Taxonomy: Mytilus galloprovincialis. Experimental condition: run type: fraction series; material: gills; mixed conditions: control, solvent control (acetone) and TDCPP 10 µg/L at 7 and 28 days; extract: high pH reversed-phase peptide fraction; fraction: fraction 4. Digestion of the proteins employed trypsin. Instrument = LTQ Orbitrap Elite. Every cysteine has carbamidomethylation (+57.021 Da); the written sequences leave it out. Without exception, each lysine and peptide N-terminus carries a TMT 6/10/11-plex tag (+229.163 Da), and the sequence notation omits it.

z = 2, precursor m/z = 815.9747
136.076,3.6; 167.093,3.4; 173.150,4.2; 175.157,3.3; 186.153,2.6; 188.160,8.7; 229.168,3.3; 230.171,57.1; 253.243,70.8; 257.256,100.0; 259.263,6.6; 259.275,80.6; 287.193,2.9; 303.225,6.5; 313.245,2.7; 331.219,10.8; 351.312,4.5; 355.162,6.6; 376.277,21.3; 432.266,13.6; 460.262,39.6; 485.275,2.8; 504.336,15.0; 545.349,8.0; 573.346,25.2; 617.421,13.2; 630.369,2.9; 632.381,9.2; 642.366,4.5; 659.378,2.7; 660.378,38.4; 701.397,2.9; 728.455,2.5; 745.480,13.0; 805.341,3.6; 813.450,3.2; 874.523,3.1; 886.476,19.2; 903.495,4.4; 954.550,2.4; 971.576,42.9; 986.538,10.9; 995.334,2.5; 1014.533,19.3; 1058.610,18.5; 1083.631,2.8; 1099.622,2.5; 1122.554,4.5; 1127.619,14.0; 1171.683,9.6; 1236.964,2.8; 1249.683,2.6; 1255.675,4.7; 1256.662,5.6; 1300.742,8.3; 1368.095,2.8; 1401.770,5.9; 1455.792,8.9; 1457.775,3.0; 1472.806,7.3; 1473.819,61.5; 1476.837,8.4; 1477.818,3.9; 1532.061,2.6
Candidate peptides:
- TELSPEQLQK [99%]
Mods: only the fixed ones
Formula: C66[13C]8H125N15[15N]2O23
Mass error: +0.3 ppm
Share of listed intensity explained: 50%
Bonds covered: 9 of 9
Protein match: Annexin (MGAL_10B036315, A0A8B6HKX6)
Neutral mass: 1629.935 Da
Stretches of unproven order: none
Peaks accounted for: whole tag 230.171, a_1 303.225, b_1 331.219, internal-PEQ 355.162, y_1 376.277, a_2 432.266, b_2 460.262, y_2 504.336, a_3 545.349, b_3 573.346, y_3 617.421, a_4 632.381, b_4-H2O 642.366, b_4 660.378, y_4-NH3 728.455, y_4 745.480, y_5 874.523, b_6 886.476, y_6-NH3 954.550, y_6 971.576, a_7 986.538, b_7 1014.533, y_7 1058.610, a_8 1099.622, b_8 1127.619, y_8 1171.683, b_9 1255.675, y_9 1300.742